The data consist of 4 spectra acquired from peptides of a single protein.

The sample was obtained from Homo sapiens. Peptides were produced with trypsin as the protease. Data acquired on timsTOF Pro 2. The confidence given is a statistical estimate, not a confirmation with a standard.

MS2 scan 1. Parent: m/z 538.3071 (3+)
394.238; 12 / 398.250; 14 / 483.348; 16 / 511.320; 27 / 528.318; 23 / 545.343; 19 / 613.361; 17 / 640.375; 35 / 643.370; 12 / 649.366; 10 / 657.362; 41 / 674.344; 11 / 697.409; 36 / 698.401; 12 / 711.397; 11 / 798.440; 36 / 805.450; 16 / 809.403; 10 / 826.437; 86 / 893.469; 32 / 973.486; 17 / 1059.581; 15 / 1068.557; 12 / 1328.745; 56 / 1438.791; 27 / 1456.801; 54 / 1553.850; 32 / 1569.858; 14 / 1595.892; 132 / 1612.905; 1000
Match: RQLLEGELETLRR, probability 99%
Annotation:
394.24	y6^2
398.25	b3
528.32	y4-NH3
545.34	y4
640.38	b5
657.36	y5-NH3
697.41	b6
711.40	b12-NH3^2
798.44	a7
809.40	b7-NH3
826.44	b7
1068.56	b9
1328.75	y11
1438.79	b12
1456.80	y12
1612.91	parent

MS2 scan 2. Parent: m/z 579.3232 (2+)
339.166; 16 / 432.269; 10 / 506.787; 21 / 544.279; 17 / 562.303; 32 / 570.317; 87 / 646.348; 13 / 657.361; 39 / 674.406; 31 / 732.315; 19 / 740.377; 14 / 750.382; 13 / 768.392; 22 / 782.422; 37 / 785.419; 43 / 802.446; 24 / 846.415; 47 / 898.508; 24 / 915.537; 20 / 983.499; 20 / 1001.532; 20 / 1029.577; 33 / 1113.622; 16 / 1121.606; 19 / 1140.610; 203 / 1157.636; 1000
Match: QNLQLETRR, probability 99%
Annotation:
339.17	b3-NH3
432.27	y3
506.79	y8-NH3^2
544.28	y4-NH3
570.32	parent-H2O^2
657.36	y5-NH3
674.41	y5
785.42	y6-NH3
802.45	y6
898.51	y7-NH3
915.54	y7
1029.58	y8
1157.64	parent

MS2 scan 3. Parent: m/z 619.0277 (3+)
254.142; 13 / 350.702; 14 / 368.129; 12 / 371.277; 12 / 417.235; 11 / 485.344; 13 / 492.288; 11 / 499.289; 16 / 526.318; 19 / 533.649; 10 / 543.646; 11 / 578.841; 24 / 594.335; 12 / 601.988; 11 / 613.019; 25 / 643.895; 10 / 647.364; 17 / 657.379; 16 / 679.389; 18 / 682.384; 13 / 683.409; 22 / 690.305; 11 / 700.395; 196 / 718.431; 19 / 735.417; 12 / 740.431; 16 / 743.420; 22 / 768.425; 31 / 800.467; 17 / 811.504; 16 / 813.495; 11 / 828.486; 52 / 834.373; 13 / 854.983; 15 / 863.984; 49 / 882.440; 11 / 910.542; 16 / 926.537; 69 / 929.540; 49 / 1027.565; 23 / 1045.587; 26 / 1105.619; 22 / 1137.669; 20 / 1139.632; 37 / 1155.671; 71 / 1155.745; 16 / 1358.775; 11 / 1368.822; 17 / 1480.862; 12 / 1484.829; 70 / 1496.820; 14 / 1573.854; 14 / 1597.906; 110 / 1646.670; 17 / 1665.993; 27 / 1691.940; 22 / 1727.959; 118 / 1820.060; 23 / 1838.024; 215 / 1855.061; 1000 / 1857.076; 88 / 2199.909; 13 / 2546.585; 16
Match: KEIQALKDTKPQVQTK, probability 99%
Annotation:
350.70	y6^2
499.29	b4
613.02	parent-H2O^3
682.38	y6-H2O
683.41	b6
700.40	y6
740.43	b13^2
811.50	b7
828.49	y7
854.98	b15^2
863.98	y15^2
926.54	b8
929.54	y8
1027.57	b9
1137.67	b10-H2O
1155.67	b10
1484.83	y13
1597.91	y14
1691.94	b15-NH3
1855.06	parent

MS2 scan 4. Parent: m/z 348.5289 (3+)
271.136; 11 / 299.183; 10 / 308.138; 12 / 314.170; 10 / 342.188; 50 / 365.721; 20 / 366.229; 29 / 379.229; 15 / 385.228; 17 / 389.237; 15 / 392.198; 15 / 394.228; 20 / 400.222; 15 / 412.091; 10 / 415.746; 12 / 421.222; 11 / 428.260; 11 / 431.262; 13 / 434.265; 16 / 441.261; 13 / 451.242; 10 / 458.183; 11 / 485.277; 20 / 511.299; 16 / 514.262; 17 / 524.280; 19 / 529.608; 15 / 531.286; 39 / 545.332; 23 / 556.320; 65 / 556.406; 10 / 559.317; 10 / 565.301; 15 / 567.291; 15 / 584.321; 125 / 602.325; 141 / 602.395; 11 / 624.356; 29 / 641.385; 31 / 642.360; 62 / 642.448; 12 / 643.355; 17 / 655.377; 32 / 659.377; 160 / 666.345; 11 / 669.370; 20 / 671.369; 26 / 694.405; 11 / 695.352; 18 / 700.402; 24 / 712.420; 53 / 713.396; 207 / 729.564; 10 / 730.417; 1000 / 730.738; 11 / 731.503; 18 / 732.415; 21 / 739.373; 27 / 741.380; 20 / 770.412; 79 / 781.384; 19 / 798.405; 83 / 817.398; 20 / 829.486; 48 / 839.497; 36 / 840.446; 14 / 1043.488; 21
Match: VDVANRLEK, probability 98%
Annotation:
314.17	b3
342.19	int. ANR
389.24	y3
545.33	y4
642.36	y5-NH3
659.38	y5
713.40	y6-NH3
730.42	y6
829.49	y7

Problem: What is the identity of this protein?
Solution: Periplakin (PPL, O60437).